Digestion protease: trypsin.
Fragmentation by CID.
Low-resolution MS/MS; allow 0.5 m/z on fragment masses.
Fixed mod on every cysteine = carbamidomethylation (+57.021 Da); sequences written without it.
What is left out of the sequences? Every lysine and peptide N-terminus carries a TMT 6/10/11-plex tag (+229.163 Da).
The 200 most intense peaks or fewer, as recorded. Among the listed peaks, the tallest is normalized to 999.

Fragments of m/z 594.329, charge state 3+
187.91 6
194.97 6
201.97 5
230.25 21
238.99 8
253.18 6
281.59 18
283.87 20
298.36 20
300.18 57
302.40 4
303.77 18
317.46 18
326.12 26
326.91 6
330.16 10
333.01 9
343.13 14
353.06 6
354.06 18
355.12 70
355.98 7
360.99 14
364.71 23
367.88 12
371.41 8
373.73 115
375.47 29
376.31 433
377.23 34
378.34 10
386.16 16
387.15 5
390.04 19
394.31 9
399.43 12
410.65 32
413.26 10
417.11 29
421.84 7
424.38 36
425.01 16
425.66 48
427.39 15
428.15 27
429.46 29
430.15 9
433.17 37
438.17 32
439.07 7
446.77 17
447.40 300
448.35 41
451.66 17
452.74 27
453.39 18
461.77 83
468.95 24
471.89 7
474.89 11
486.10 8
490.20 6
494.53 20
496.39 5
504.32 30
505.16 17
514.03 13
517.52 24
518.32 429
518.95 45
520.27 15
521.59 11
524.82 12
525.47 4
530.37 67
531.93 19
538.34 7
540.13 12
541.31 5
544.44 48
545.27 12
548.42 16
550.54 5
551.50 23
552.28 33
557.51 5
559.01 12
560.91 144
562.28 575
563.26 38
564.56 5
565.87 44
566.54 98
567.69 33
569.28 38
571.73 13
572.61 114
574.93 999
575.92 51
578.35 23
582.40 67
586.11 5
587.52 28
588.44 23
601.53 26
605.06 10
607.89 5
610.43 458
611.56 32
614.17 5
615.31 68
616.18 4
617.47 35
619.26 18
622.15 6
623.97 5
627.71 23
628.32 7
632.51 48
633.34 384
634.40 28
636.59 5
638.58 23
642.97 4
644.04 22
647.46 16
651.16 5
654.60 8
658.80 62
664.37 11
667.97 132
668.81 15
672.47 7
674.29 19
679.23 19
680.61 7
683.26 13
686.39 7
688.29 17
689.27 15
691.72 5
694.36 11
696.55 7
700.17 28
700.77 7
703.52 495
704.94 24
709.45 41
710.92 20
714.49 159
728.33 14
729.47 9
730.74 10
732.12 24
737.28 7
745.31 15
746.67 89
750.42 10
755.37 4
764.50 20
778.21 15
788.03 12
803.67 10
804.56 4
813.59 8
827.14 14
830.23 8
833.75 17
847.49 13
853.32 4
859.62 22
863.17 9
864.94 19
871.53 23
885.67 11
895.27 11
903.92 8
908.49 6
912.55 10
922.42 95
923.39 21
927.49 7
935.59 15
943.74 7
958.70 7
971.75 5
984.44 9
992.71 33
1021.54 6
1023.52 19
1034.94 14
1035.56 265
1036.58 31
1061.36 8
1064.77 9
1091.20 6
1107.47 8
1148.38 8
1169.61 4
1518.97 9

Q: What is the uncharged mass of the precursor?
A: Computed: 1779.965 Da. Method: (m/z − 1.00728) × 3.

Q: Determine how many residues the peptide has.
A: Residue count: 13.

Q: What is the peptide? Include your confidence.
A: IGCAM[Oxidation]SGLIADAK [0.99]

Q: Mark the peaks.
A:
376.31,y1
447.40,y2
562.28,y3
633.34,y4
746.67,y5
373.73,y5^2+
859.62,y6
922.42,b7
461.77,b7^2+
1035.56,b8
518.32,b8^2+
574.93,b9^2+
610.43,b10^2+
667.97,b11^2+
703.52,b12^2+
544.44,y3-18
615.31,y4-18
377.23,y1 iso1
448.35,y2 iso1
545.27,y3-18 iso1
563.26,y3 iso1
616.18,y4-18 iso1
634.40,y4 iso1
923.39,b7 iso1
1036.58,b8 iso1

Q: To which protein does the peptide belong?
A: Proteasome subunit alpha type-5 (PSMA5, P28066, Homo sapiens), residues 74 to 86 (not unique: other genes encoding it, 1).

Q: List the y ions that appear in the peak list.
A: y1, y2, y3, y4, y5 and y6.